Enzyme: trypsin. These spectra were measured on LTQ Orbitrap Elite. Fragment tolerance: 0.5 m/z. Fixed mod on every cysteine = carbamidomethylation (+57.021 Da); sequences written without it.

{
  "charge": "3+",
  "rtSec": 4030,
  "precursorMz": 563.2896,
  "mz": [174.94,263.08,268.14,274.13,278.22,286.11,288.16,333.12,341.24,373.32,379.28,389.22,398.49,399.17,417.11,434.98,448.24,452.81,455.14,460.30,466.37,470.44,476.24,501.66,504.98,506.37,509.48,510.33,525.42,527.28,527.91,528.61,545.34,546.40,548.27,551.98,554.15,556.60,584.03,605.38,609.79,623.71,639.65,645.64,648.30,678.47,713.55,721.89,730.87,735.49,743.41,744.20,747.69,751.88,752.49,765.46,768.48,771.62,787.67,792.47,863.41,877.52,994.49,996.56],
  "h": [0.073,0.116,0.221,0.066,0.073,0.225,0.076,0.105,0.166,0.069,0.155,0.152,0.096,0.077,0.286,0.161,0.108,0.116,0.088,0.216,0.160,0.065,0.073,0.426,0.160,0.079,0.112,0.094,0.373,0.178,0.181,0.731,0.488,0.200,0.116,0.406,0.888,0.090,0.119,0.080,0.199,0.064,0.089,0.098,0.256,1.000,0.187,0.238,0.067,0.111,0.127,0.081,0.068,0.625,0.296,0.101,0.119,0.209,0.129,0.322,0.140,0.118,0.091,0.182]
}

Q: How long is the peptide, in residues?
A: Number of residues: 14.

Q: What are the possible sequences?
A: NAFHNSPLREEFVK (prob. 99%)

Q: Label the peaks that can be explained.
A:
y8++ 509.48
y10++ 609.79
y11++ 678.47
y12++ 751.88
y12+++ 501.66
y13++ 787.67
y13+++ 525.42
b3 333.12
b4 470.44
b7 768.48
b10++ 584.03
b11++ 648.30
b12++ 721.89
b13++ 771.62
b8-H2O 863.41